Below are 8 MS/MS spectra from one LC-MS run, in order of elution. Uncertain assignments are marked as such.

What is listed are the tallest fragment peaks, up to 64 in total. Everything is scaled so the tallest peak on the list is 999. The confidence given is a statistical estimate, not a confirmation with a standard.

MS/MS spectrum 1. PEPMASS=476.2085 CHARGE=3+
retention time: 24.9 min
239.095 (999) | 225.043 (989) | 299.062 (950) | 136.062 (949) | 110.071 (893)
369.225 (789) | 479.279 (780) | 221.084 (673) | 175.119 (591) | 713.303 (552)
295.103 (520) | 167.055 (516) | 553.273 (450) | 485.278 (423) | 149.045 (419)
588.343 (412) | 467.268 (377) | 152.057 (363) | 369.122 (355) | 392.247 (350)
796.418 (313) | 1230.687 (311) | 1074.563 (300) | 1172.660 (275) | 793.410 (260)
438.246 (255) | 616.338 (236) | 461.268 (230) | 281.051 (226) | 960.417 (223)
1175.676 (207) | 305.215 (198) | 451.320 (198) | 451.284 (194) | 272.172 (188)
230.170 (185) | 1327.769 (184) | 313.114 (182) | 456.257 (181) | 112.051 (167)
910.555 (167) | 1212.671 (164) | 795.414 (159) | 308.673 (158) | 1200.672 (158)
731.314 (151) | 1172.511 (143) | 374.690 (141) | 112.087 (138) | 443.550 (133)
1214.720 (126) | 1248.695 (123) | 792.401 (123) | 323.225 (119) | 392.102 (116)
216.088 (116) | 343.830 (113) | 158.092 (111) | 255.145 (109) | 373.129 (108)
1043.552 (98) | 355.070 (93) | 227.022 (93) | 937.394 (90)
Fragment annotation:
m/z 175.12: y_1
m/z 272.17: y_2
m/z 369.23: y_3
m/z 392.25: b_1
m/z 479.28: b_2
m/z 616.34: b_3
m/z 308.67: b_3²⁺
m/z 158.09: y_1-NH3
m/z 255.15: y_2-NH3
m/z 438.25: y_4-H3PO4
m/z 553.27: y_5-H3PO4
m/z 713.30: y_6-H3PO4
m/z 937.39: y_8-H3PO4
m/z 461.27: b_2-H2O
m/z 960.42: b_6-H3PO4
m/z 451.28: a_2
m/z 588.34: a_3
m/z 443.55: parent-H3PO4³⁺
m/z 110.07: immonium H
m/z 112.09: immonium R-NH3
m/z 305.22: cleaved tag
Sequence: (+304.21)-SSHC(+57.02)DS(+79.97)PPR
Confidence: secure
Order not fixed by the main ion series: C4-S6

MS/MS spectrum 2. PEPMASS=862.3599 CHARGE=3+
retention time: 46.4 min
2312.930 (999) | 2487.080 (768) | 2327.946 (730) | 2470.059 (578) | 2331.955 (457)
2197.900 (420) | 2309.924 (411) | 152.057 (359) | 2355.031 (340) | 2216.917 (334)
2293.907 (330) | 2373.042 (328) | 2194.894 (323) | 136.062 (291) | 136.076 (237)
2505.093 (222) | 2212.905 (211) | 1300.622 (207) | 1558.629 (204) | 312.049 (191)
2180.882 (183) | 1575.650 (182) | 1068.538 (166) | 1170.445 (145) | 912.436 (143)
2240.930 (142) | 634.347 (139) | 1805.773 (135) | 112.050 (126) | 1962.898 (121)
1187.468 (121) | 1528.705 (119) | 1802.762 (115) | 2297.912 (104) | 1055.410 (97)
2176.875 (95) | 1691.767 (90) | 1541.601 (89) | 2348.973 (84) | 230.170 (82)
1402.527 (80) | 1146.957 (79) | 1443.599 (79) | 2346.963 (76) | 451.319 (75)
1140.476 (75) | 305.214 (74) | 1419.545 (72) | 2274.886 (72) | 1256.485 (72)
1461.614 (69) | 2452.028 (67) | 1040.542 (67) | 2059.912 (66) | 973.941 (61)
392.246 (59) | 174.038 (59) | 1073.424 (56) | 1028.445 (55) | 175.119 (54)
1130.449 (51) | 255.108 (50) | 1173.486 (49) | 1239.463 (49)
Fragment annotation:
m/z 1073.42: y_8
m/z 1130.45: y_9
m/z 1187.47: y_10
m/z 392.25: b_1
m/z 634.35: b_4
m/z 912.44: b_6
m/z 1068.54: b_7
m/z 1055.41: y_8-H2O
m/z 1170.45: y_10-NH3
m/z 1256.49: y_11-H3PO4
m/z 1419.55: y_12-H3PO4
m/z 1575.65: y_13-H3PO4
m/z 1300.62: b_9-H3PO4
m/z 1528.71: b_12-H3PO4
m/z 1691.77: b_13-H3PO4
m/z 1962.90: b_15-H3PO4
m/z 2355.03: b_18-H3PO4
m/z 1040.54: a_7
m/z 136.08: immonium Y
m/z 305.21: cleaved tag
Sequence: (+304.21)-SQGGYDRYS(+79.97)GGNYRDNYDN
Confidence: secure
Order not fixed by the main ion series: Q2-G4, Y5-D6, Y8-S9, N12-N19

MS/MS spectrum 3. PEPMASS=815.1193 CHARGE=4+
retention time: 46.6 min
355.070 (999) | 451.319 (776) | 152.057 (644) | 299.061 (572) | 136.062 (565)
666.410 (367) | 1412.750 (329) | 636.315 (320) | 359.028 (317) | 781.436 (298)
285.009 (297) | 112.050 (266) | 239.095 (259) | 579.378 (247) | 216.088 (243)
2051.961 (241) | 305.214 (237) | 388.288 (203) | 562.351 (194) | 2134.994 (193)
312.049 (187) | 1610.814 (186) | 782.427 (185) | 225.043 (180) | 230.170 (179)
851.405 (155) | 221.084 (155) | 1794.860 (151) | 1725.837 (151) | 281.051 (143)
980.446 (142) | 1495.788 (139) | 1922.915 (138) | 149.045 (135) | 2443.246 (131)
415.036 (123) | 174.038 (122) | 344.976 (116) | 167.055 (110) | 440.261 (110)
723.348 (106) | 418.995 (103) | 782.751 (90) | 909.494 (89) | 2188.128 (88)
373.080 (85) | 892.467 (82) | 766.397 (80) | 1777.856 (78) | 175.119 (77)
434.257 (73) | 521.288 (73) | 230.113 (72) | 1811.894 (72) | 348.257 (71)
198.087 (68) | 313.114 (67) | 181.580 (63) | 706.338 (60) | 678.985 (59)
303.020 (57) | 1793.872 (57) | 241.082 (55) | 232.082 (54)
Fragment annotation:
m/z 451.32: y_1
m/z 579.38: y_2
m/z 666.41: y_3
m/z 781.44: y_4
m/z 909.49: y_5
m/z 521.29: b_2
m/z 636.32: b_3
m/z 723.35: b_4
m/z 851.41: b_5
m/z 980.45: b_6
m/z 1412.75: b_7
m/z 562.35: y_2-NH3
m/z 892.47: y_5-NH3
m/z 1495.79: b_8-H3PO4
m/z 1610.81: b_9-H3PO4
m/z 1725.84: b_10-H3PO4
m/z 305.21: cleaved tag
Sequence: (+304.21)-TDDSQEK(+304.21)T(+79.97)DDS(+79.97)QETQDSQK(+304.21)
Confidence: favoured
Also possible: (+304.21)-TDDSQEK(+304.21)T(+79.97)DDSQET(+79.97)QDSQK(+304.21), outside chance; (+304.21)-TDDSQEK(+304.21)TDDS(+79.97)QET(+79.97)QDSQK(+304.21), outside chance
The peaks do not settle the modification site.

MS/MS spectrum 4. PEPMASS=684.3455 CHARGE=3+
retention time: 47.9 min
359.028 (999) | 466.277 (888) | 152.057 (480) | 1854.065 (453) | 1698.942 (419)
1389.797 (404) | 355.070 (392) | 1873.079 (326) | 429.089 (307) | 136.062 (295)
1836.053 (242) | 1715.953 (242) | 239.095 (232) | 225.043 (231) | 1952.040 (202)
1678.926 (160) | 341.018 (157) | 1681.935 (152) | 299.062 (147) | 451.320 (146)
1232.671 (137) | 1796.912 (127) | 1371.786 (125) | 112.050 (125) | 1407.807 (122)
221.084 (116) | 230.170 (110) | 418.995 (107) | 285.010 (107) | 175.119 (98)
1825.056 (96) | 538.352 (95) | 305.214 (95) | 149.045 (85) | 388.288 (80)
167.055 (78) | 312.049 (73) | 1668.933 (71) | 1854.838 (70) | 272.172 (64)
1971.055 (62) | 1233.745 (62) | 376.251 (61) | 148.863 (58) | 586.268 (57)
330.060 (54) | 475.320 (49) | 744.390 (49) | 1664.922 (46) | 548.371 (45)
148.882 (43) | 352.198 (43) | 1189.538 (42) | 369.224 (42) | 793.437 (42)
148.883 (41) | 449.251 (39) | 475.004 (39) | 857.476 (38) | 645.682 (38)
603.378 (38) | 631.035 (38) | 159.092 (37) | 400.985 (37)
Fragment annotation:
m/z 175.12: y_1
m/z 272.17: y_2
m/z 369.22: y_3
m/z 466.28: y_4
m/z 376.25: b_1
m/z 475.32: b_2
m/z 603.38: b_3
m/z 352.20: y_3-NH3
m/z 449.25: y_4-NH3
m/z 1233.75: b_6-H3PO4
m/z 744.39: b_8-H3PO4²⁺
m/z 305.21: cleaved tag
Sequence: (+304.21)-AVQEK(+304.21)S(+79.97)SS(+79.97)PPPR
Confidence: uncertain
Also possible: (+304.21)-AVQEK(+304.21)SS(+79.97)S(+79.97)PPPR, outside chance; (+304.21)-AVQEK(+304.21)S(+79.97)S(+79.97)SPPPR, outside chance
The peaks do not settle the modification site.

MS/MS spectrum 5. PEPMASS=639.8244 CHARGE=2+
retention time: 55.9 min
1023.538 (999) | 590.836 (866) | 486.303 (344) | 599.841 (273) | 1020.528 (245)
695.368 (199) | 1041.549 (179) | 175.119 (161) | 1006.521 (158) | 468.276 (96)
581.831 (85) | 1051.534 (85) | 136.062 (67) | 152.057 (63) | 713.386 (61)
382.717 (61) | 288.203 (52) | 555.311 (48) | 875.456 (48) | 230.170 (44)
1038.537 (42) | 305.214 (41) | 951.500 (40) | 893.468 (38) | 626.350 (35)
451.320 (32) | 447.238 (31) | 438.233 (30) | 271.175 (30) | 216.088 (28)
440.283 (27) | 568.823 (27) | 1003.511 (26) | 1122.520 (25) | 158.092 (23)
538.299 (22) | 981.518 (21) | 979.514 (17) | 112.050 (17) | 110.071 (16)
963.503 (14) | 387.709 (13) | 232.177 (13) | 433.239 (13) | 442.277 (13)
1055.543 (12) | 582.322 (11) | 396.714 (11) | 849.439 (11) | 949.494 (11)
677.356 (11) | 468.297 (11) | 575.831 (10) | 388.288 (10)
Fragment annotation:
m/z 175.12: y_1
m/z 288.20: y_2
m/z 486.30: y_4
m/z 468.28: b_1
m/z 555.31: b_2
m/z 626.35: b_3
m/z 158.09: y_1-NH3
m/z 271.18: y_2-NH3
m/z 468.30: y_4-H2O
m/z 695.37: b_4-H3PO4
m/z 893.47: b_6-H3PO4
m/z 440.28: a_1
m/z 590.84: parent-H3PO4²⁺
m/z 305.21: cleaved tag
Sequence: (+304.21)-YSAS(+79.97)PTLR
Confidence: secure
Order not fixed by the main ion series: P5-T6

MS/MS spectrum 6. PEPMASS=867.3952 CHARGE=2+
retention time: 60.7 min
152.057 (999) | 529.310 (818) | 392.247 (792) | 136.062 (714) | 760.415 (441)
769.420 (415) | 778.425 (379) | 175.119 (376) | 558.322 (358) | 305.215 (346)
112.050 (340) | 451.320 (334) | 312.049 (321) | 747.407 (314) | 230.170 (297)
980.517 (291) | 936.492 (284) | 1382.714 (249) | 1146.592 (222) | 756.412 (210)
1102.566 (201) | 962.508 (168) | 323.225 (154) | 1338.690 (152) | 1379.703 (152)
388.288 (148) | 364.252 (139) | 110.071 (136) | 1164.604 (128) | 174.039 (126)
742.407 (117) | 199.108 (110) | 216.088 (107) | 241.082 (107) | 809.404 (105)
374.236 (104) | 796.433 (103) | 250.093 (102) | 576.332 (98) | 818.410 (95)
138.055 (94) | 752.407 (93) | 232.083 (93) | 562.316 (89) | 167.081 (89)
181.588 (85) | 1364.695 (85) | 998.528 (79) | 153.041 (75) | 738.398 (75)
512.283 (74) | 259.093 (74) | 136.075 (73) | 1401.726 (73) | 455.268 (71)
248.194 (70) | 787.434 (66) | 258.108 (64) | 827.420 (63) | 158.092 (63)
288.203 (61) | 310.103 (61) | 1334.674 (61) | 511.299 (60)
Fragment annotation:
m/z 175.12: y_1
m/z 288.20: y_2
m/z 529.31: y_5
m/z 392.25: b_1
m/z 158.09: y_1-NH3
m/z 511.30: y_5-H2O
m/z 512.28: y_5-NH3
m/z 796.43: y_8-H3PO4
m/z 980.52: y_10-H3PO4
m/z 558.32: b_3-H3PO4
m/z 742.41: b_5-H3PO4
m/z 364.25: a_1
m/z 818.41: parent-H3PO4²⁺
m/z 305.22: cleaved tag
Sequence: (+304.21)-SPS(+79.97)PSPTS(+79.97)PGSLR
Confidence: uncertain
Also possible: (+304.21)-SPSPS(+79.97)PTS(+79.97)PGSLR, outside chance; (+304.21)-S(+79.97)PSPSPTS(+79.97)PGSLR, outside chance; (+304.21)-SPS(+79.97)PSPT(+79.97)SPGSLR, outside chance
The peaks do not settle the modification site.

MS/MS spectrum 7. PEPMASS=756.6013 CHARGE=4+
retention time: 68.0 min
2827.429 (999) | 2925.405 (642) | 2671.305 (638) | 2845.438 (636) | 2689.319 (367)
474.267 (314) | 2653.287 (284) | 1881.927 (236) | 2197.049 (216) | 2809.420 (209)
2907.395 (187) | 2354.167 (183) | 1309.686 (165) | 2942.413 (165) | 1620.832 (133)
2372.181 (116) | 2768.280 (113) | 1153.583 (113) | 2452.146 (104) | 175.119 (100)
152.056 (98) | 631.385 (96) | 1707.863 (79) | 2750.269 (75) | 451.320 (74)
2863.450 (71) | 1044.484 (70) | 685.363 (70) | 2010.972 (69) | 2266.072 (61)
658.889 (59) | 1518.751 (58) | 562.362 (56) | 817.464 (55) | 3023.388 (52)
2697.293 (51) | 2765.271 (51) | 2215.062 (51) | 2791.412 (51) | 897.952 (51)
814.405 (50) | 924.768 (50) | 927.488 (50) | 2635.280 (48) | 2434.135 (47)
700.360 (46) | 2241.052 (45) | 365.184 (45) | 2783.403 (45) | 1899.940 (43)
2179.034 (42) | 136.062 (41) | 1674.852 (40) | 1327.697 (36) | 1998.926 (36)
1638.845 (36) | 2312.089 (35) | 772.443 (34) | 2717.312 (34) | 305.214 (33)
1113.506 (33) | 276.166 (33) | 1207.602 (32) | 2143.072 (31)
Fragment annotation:
m/z 175.12: y_1
m/z 276.17: y_2
m/z 474.27: y_4
m/z 562.36: b_2
m/z 365.18: b_3²⁺
m/z 1044.48: b_5
m/z 1998.93: b_14
m/z 2241.05: b_16
m/z 2312.09: b_17
m/z 685.36: y_7-H3PO4
m/z 814.41: y_8-H3PO4
m/z 927.49: y_9-H3PO4
m/z 1153.58: y_11-H3PO4
m/z 1309.69: y_12-H3PO4
m/z 1620.83: y_15-H3PO4
m/z 1707.86: y_16-H3PO4
m/z 897.95: y_17-H3PO4²⁺
m/z 1881.93: y_18-H3PO4
m/z 2010.97: y_19-H3PO4
m/z 2197.05: y_20-H3PO4
m/z 631.39: b_3-H3PO4
m/z 817.46: b_4-H3PO4
m/z 1113.51: b_6-H2O
m/z 1207.60: b_8-H3PO4
m/z 1518.75: b_11-H3PO4
m/z 1674.85: b_12-H3PO4
m/z 2143.07: b_16-H3PO4
m/z 2452.15: b_19-H3PO4
m/z 3023.39: parent
m/z 305.21: cleaved tag
Sequence: (+304.21)-TRS(+79.97)WESSSPVDRPELEAAS(+79.97)PTTR
Confidence: probable
Also possible: (+304.21)-T(+79.97)RSWESSSPVDRPELEAAS(+79.97)PTTR, outside chance
The peaks do not settle the modification site.
Order not fixed by the main ion series: T1-R2, W4-E5, S6-E14, L15-E16, A18-S19, P20-T21

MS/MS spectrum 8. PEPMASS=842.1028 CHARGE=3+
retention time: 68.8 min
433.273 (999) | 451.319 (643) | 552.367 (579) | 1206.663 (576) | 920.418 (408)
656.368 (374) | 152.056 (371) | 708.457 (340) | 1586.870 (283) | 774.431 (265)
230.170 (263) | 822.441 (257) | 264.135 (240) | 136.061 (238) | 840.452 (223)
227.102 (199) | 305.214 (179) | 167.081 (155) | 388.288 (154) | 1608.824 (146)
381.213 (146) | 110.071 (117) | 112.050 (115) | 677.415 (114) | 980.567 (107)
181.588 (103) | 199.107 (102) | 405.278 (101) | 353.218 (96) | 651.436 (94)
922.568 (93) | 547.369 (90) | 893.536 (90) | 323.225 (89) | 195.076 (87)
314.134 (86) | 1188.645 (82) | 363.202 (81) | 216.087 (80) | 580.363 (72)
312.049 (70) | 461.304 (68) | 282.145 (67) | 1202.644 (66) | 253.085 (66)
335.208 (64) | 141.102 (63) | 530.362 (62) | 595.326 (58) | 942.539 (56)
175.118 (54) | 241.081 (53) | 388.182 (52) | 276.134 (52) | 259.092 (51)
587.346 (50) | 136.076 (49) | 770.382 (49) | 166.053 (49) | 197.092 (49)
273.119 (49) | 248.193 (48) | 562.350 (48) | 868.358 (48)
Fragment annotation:
m/z 451.32: y_1
m/z 552.37: y_2
m/z 651.44: y_3
m/z 708.46: y_4
m/z 893.54: y_6
m/z 980.57: y_7
m/z 1206.66: y_9
m/z 1586.87: y_13
m/z 433.27: b_1
m/z 587.35: b_3
m/z 1188.65: y_9-H2O
m/z 595.33: y_9-NH3²⁺
m/z 656.37: b_4-H3PO4
m/z 840.45: b_6-H3PO4
m/z 920.42: b_6-H2O
m/z 405.28: a_1
m/z 199.11: internal PE-CO
m/z 227.10: internal PE
m/z 264.14: internal PSP-H2O
m/z 273.12: internal SGQ
m/z 282.15: internal PSP
m/z 314.13: internal PES
m/z 381.21: internal PPSV
m/z 305.21: cleaved tag
Sequence: (+304.21)-QPGS(+79.97)PSPPSVPESGQGVTK(+304.21)
Confidence: secure
Order not fixed by the main ion series: P2-G3, S4-S6, P7-V10, P11-E12, G14-Q15

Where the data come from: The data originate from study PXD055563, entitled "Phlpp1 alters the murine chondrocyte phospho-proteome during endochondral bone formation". Sample source (organism): Mus musculus. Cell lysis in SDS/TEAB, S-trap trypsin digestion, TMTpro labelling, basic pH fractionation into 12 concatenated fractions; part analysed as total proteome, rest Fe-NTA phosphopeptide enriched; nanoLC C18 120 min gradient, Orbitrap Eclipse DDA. Sample details: material: chondrocytes; extract: phosphopeptide enriched (Fe-NTA); fraction: 06. For digestion, trypsin was used.